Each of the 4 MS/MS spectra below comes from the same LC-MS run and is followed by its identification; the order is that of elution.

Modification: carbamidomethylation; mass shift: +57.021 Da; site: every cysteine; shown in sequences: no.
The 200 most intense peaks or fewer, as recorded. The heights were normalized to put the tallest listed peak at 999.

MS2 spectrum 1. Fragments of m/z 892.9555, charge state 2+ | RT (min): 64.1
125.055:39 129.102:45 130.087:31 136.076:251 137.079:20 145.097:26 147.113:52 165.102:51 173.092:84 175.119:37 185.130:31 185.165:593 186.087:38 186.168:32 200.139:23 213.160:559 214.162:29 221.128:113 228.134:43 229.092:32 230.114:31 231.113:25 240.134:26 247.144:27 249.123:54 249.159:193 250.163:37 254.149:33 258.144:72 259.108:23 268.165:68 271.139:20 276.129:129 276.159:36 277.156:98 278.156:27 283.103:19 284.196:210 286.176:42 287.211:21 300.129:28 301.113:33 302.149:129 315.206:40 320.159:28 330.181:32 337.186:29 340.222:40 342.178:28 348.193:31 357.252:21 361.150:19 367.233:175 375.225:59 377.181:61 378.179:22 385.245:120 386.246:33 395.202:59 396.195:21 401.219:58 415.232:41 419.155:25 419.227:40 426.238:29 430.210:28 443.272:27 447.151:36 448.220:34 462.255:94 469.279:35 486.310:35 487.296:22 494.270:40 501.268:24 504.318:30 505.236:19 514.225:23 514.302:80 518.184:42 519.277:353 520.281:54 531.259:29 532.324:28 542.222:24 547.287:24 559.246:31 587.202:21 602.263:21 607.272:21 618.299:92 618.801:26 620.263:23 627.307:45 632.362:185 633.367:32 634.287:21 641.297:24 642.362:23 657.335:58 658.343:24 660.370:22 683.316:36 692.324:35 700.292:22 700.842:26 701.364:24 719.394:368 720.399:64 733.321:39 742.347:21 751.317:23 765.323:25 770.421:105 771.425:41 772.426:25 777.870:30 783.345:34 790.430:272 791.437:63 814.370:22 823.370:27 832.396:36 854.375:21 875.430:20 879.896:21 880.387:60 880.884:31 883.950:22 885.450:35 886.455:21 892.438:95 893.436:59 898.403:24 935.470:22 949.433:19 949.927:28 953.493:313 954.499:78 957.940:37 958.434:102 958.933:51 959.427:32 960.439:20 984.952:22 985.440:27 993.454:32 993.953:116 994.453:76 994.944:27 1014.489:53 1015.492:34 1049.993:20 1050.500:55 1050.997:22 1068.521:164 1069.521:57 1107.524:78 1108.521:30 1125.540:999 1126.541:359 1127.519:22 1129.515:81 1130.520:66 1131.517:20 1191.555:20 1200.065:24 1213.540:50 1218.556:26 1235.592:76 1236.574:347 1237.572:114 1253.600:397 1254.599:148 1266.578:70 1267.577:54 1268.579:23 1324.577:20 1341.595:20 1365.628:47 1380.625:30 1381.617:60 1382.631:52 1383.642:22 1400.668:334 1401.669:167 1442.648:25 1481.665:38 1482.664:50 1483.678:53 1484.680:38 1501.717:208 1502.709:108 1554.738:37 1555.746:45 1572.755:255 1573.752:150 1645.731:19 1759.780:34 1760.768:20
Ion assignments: 147.113 y1 +K | 375.225 y3 +VE | 462.255 y4 +S | 519.277 y5 +G | 632.362 y6 +L | 719.394 y7 +S | 790.430 y8 +A | 953.493 y9 +Y | 1068.521 y10 +D | 1125.540 y11 +G | 1253.600 y12 +Q | 627.307 y12^2 | 1400.668 y13 +F | 700.842 y13^2 | 1501.717 y14 +T | 1572.755 y15 +A | 213.160 b2 +VI | 284.196 b3 +A | 385.245 b4 +T | 660.370 b6 +FQ | 129.102 y1-H2O | 130.087 y1-NH3 | 258.144 y2-H2O | 501.268 y5-H2O | 1107.524 y11-H2O | 1235.592 y12-H2O | 1236.574 y12-NH3 | 618.299 y12-H2O^2 | 692.324 y13-NH3^2 | 1554.738 y15-H2O | 777.870 y15-H2O^2 | 367.233 b4-H2O | 514.302 b5-H2O | 642.362 b6-H2O | 185.165 a2 | 357.252 a4 | 883.950 parent-H2O^2 | 145.097 int. AT-CO | 173.092 int. AT | 185.130 int. IA | 186.087 int. QG | 221.128 int. TF-CO | 231.113 int. TF-H2O | 249.123 int. TF | 268.165 int. IAT-H2O | 286.176 int. IAT | 301.113 int. QGD | 302.149 int. ATF-H2O | 320.159 int. ATF | 377.181 int. TFQ | 448.220 int. ATFQ | 136.076 imm. Y | 137.079 imm. Y 13C | 186.168 a2 13C | 214.162 b2 13C | 386.246 b4 13C | 520.281 y5 13C | 618.801 y12-H2O^2 13C | 633.367 y6 13C | 720.399 y7 13C | 791.437 y8 13C | 954.499 y9 13C | 1069.521 y10 13C | 1108.521 y11-H2O 13C | 1126.541 y11 13C | 1237.572 y12-NH3 13C | 1254.599 y12 13C | 1401.669 y13 13C | 1502.709 y14 13C | 1555.746 y15-H2O 13C | 1573.752 y15 13C
Suggested sequence: VIATFQGDYASLGSVEK
Conf.: 0.99
Likely also present: LYANNLAGVNYTNHDEDIYVGYR [z=3] - 175.119 y1 | 277.156 b2 | 348.193 b3 | 395.202 y3 | 494.270 y4 | 657.335 y5 | 770.421 y6 | 885.450 y7 | 1014.489 y8 | 1129.515 y9 | 1266.578 y10 | 1380.625 y11 | 1481.665 y12

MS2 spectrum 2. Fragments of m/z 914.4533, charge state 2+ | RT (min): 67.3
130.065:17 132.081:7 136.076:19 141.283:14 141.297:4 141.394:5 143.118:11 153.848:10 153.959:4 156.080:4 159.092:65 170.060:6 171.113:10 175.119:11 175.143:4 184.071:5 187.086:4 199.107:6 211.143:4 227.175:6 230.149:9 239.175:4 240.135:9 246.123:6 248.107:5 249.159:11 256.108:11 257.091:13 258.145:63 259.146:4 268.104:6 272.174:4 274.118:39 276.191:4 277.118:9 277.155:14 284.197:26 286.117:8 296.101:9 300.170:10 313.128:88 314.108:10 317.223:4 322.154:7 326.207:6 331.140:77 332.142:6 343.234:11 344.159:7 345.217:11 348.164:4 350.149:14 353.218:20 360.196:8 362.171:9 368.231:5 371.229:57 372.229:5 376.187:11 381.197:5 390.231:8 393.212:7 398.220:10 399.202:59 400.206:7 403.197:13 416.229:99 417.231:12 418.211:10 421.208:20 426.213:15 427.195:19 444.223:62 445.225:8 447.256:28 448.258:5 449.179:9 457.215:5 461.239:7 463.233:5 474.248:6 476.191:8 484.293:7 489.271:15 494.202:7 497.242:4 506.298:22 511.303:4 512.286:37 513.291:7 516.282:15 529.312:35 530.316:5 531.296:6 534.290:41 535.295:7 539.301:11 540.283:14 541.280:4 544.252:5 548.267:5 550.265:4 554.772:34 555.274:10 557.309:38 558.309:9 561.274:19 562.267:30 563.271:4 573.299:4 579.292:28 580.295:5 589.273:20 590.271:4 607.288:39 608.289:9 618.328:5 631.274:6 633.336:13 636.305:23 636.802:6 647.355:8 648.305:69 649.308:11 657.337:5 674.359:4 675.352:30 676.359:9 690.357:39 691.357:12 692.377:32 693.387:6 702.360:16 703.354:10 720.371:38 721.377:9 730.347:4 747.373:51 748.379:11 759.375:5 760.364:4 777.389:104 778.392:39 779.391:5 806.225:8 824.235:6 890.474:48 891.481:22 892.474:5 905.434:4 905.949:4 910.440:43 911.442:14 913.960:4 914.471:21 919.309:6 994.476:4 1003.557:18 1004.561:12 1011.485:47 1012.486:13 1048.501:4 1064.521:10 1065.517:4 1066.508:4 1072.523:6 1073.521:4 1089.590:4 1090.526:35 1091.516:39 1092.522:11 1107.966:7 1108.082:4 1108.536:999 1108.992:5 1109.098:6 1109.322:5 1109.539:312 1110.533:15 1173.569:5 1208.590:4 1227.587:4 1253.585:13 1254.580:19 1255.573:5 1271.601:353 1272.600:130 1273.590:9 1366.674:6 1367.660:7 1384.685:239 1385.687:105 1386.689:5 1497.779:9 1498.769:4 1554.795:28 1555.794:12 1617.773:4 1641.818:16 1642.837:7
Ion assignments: 175.119 y1 +R | 360.196 y3 +GQ | 561.274 y5 +SN | 648.305 y6 +S | 747.373 y7 +V | 910.440 y8 +Y | 1011.485 y9 +T | 1108.536 y10 +P | 554.772 y10^2 | 1271.601 y11 +Y | 636.305 y11^2 | 1384.685 y12 +L | 1497.779 y13 +I | 1554.795 y14 +G | 1641.818 y15 +S | 274.118 b2 +WS | 331.140 b3 +G | 444.223 b4 +I | 557.309 b5 +L | 720.371 b6 +Y | 457.215 y4-NH3 | 544.252 y5-NH3 | 631.274 y6-NH3 | 730.347 y7-NH3 | 497.242 y9-H2O^2 | 1090.526 y10-H2O | 1091.516 y10-NH3 | 1253.585 y11-H2O | 1254.580 y11-NH3 | 1366.674 y12-H2O | 1367.660 y12-NH3 | 256.108 b2-H2O | 313.128 b3-H2O | 426.213 b4-H2O | 539.301 b5-H2O | 702.360 b6-H2O | 246.123 a2 | 416.229 a4 | 529.312 a5 | 692.377 a6 | 905.949 parent-NH3^2 | 143.118 int. GI-CO | 171.113 int. GI | 199.107 int. PT | 227.175 int. IL | 240.135 int. SGI-H2O | 249.159 int. LY-CO | 258.145 int. SGI | 277.155 int. LY | 284.197 int. GIL | 344.159 int. YPT-H2O | 362.171 int. YPT | 371.229 int. SGIL | 447.256 int. GILY | 461.239 int. PTYV | 548.267 int. PTYVS | 136.076 imm. Y | 159.092 imm. W | 259.146 int. SGI 13C | 332.142 b3 13C | 372.229 int. SGIL 13C | 417.231 a4 13C | 445.225 b4 13C | 448.258 int. GILY 13C | 530.316 a5 13C | 555.274 y10^2 13C | 558.309 b5 13C | 636.802 y11^2 13C | 649.308 y6 13C | 721.377 b6 13C | 748.379 y7 13C | 911.442 y8 13C | 1012.486 y9 13C | 1092.522 y10-NH3 13C | 1255.573 y11-NH3 13C | 1272.600 y11 13C | 1385.687 y12 13C | 1386.689 y12 13C2 | 1498.769 y13 13C | 1555.794 y14 13C
Suggested sequence: WSGILYPTYVSSNGQR
Conf.: 0.99

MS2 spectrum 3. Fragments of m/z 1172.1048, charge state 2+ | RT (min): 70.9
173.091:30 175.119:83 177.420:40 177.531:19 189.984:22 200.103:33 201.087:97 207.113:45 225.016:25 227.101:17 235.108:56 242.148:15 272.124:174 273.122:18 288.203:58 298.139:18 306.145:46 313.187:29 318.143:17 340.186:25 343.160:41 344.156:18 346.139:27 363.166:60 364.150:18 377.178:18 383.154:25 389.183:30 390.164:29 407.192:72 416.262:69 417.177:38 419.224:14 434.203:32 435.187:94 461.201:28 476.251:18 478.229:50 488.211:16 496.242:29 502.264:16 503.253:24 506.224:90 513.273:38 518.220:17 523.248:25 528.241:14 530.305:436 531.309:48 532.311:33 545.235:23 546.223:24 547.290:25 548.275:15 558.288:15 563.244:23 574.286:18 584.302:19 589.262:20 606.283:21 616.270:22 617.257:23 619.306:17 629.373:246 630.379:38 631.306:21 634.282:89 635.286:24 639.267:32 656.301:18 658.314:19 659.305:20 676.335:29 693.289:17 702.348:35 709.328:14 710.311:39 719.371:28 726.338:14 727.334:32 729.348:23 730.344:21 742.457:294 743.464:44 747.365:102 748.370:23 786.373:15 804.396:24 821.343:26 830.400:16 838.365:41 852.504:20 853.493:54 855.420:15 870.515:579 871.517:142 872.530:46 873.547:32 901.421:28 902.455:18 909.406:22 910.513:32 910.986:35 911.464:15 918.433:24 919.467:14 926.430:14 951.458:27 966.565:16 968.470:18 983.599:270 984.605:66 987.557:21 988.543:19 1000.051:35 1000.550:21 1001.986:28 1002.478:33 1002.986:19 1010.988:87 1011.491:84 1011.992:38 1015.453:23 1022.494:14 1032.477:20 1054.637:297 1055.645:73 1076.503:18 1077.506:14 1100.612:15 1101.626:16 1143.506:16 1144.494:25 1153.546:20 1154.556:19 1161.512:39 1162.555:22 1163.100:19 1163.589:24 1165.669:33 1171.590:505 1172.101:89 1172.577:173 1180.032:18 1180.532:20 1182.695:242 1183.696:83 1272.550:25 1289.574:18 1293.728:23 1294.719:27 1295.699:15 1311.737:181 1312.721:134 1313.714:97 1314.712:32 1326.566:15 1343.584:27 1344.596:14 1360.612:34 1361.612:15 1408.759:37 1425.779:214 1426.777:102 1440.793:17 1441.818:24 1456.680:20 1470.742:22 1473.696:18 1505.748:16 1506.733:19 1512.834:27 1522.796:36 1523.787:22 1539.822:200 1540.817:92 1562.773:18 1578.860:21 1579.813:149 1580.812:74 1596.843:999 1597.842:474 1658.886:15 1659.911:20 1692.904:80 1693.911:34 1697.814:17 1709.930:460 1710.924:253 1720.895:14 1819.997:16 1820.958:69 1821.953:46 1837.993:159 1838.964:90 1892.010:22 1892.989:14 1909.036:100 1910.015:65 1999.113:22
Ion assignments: 175.119 y1 +R | 288.203 y2 +I | 416.262 y3 +Q | 530.305 y4 +N | 629.373 y5 +V | 742.457 y6 +L | 870.515 y7 +Q | 983.599 y8 +I | 1054.637 y9 +A | 1182.695 y10 +Q | 1311.737 y11 +E | 1425.779 y12 +N | 1539.822 y13 +N | 1596.843 y14 +G | 1709.930 y15 +L | 1837.993 y16 +Q | 1909.036 y17 +A | 201.087 b2 +AE | 272.124 b3 +A | 435.187 b4 +Y | 506.224 b5 +A | 634.282 b6 +Q | 747.365 b7 +L | 918.433 b9 +GN | 1032.477 b10 +N | 1161.512 b11 +E | 1289.574 b12 +Q | 1360.612 b13 +A | 1473.696 b14 +I | 513.273 y4-NH3 | 853.493 y7-NH3 | 966.565 y8-NH3 | 1165.669 y10-NH3 | 1293.728 y11-H2O | 1294.719 y11-NH3 | 1408.759 y12-NH3 | 1522.796 y13-NH3 | 1579.813 y14-NH3 | 1692.904 y15-NH3 | 1820.958 y16-NH3 | 910.986 y16-NH3^2 | 1892.010 y17-NH3 | 417.177 b4-H2O | 488.211 b5-H2O | 616.270 b6-H2O | 617.257 b6-NH3 | 786.373 b8-H2O | 1015.453 b10-NH3 | 1143.506 b11-H2O | 1144.494 b11-NH3 | 1272.550 b12-NH3 | 1343.584 b13-NH3 | 1456.680 b14-NH3 | 1697.814 b16-NH3 | 173.091 a2 | 407.192 a4 | 478.229 a5 | 719.371 a7 | 1163.100 parent-H2O^2 | 1172.101 parent^2 | 200.103 int. AQ | 207.113 int. AY-CO | 235.108 int. AY | 242.148 int. QL | 306.145 int. AYA | 313.187 int. AQL | 346.139 int. EAY-H2O | 363.166 int. YAQ | 364.150 int. EAY | 434.203 int. AYAQ | 476.251 int. YAQL | 531.309 y4 13C | 630.379 y5 13C | 635.286 b6 13C | 743.464 y6 13C | 748.370 b7 13C | 871.517 y7 13C | 984.605 y8 13C | 1055.645 y9 13C | 1183.696 y10 13C | 1344.596 b13-NH3 13C | 1361.612 b13 13C | 1426.777 y12 13C | 1523.787 y13-NH3 13C | 1540.817 y13 13C | 1580.812 y14-NH3 13C | 1597.842 y14 13C | 1693.911 y15-NH3 13C | 1710.924 y15 13C | 1821.953 y16-NH3 13C
Suggested sequence: AEAYAQLGNNEQAIQLVNQIR
Conf.: 0.99
Likely also present: ASNAPELFAKPDIDGGLIGGASLK [z=2] - 273.122 b3 | 344.156 b4 | 532.311 y6 | 830.400 b8

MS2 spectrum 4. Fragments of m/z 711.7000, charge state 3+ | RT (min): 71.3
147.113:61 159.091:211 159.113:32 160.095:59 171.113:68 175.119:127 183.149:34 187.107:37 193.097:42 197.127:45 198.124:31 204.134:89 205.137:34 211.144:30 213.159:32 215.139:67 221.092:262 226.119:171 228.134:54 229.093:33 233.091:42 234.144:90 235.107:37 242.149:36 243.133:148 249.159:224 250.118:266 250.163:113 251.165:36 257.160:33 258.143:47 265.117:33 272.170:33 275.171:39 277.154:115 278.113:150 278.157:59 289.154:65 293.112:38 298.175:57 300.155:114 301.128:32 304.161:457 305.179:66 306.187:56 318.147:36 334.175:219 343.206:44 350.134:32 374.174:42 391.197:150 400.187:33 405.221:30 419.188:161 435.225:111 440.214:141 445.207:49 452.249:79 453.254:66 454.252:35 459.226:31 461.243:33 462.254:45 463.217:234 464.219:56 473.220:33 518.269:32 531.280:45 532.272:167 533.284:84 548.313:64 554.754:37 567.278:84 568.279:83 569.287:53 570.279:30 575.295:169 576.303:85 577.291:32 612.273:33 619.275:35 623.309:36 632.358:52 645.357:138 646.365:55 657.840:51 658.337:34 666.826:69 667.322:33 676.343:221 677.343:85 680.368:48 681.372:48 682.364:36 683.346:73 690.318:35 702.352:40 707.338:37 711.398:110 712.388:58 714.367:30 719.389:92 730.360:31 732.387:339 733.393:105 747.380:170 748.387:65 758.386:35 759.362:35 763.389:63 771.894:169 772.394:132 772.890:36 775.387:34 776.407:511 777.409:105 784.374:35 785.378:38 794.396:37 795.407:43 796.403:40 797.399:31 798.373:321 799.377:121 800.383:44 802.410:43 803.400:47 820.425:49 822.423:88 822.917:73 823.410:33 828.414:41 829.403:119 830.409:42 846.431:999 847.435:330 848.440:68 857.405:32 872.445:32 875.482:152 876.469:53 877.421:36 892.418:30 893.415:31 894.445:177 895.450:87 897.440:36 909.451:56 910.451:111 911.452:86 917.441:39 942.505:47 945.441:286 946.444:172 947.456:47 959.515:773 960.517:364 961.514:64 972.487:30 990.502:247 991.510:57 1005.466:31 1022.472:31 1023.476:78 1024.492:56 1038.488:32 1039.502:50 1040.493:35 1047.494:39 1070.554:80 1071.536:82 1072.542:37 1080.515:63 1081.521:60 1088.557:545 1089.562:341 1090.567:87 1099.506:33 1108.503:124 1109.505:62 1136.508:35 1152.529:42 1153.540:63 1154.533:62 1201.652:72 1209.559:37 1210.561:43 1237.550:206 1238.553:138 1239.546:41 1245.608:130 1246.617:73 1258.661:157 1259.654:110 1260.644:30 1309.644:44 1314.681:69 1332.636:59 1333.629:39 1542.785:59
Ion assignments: 147.113 y1 +K | 234.144 y2 +S | 462.254 y4 +ID | 577.291 y5 +D | 676.343 y6 +V | 763.389 y7 +S | 910.451 y8 +F | 1047.494 y9 +H | 1245.608 y11 +PT | 623.309 y11^2 | 1332.636 y12 +S | 666.826 y12^2 | 1542.785 y14 +PL | 771.894 y14^2 | 822.423 y15^2 +T | 278.113 b2 +NY | 391.197 b3 +I | 893.415 y8-NH3 | 714.367 y13-H2O^2 | 374.174 b3-NH3 | 250.118 a2 | 667.322 y12^2 13C | 677.343 y6 13C | 772.394 y14^2 13C | 772.890 y14^2 13C2 | 911.452 y8 13C | 1246.617 y11 13C | 1333.629 y12 13C
Suggested sequence: NYIVTPLSPTHFSVDIDSK
Conf.: 0.90
Likely also present: YGLEINSLIDER [z=2] - 175.119 y1 | 221.092 b2 | 304.161 y2 | 334.175 b3 | 419.188 y3 | 463.217 b4 | 532.272 y4 | 576.303 b5 | 645.357 y5 | 732.387 y6 | 846.431 y7 | 959.515 y8 | 1088.557 y9 | 1258.661 y11

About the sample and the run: Organism: Segatella baroniae B14. Protein extraction, SDS-PAGE, in-gel tryptic digest, STAGE tips; nano-LC (C18, 110 min gradient) on Q Exactive HF-X, label-free quantification with MaxQuant. Recorded for this sample: strain: B14; material: cells; medium: M2-B. The protease used was trypsin. Fragmentation: HCD.